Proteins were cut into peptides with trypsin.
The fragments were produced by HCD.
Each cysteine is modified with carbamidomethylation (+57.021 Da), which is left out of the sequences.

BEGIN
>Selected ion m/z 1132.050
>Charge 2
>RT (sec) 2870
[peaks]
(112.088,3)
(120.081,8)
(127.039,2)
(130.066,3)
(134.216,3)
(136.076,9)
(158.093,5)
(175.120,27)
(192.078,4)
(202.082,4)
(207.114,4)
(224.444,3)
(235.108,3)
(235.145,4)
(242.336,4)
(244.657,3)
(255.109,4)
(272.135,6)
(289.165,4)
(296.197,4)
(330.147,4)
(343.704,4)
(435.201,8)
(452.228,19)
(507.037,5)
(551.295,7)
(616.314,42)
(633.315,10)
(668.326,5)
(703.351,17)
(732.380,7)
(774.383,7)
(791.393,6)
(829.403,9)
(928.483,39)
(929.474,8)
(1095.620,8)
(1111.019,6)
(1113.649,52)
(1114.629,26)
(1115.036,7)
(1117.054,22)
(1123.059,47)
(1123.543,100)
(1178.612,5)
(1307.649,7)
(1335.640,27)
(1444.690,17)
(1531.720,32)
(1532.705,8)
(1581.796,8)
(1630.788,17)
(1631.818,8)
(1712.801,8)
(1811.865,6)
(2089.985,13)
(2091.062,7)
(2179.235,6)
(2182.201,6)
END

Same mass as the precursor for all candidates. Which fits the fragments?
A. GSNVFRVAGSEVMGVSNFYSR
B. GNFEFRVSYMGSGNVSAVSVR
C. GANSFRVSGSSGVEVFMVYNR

C. The b and y ions that match come to 1 for A, 1 for B and 18 for C.

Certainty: 99%
Interpreted peaks: 175.120 y1, 289.165 y2, 452.228 y3, 551.295 y4, 829.403 y6, 928.483 y7, 1444.690 y13, 1531.720 y14, 1630.788 y15, 330.147 b4, 633.315 b6, 732.380 b7, 1335.640 b14, 668.326 b14^2, 1581.796 b16, 791.393 b16^2, 1712.801 b17, 1811.865 b18, 158.093 y1-NH3, 272.135 y2-NH3, 435.201 y3-NH3, 1307.649 a14, 1123.059 parent-H2O^2, 1123.543 parent-NH3^2, 202.082 int(NS), 207.114 int(SF-CO), 235.108 int(SF), 112.088 imm R-NH3, 120.081 imm F, 136.076 imm Y